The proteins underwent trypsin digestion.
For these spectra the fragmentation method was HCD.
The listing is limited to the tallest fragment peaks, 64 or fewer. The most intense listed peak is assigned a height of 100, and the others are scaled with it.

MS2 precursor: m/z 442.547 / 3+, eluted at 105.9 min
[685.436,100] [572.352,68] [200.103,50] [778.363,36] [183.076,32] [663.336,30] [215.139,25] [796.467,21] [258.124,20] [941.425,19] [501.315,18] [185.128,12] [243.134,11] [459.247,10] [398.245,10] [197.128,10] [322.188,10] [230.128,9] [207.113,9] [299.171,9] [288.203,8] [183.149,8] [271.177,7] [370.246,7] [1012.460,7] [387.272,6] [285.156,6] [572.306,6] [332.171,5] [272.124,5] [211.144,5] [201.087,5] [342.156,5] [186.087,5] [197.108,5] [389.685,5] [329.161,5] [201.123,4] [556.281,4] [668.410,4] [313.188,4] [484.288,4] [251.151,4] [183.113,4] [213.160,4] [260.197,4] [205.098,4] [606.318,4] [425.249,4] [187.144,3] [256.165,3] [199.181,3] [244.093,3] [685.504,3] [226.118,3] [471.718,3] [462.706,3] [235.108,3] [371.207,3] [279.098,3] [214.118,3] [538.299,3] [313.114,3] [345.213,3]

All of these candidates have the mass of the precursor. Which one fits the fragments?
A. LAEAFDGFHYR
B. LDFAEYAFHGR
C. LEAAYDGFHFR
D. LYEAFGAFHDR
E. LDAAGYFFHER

Select C (LEAAYDGFHFR).

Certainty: 99%
Peak identities: 215.14 a2, 230.13 y3^2+, 243.13 b2, 272.12 int(EAA), 322.19 y2, 332.17 y5^2+, 342.16 int(GFH), 389.69 y6^2+, 459.25 y3, 462.71 y7-17^2+, 606.32 y4, 663.34 y5, 778.36 y6, 941.43 y7, 1012.46 y8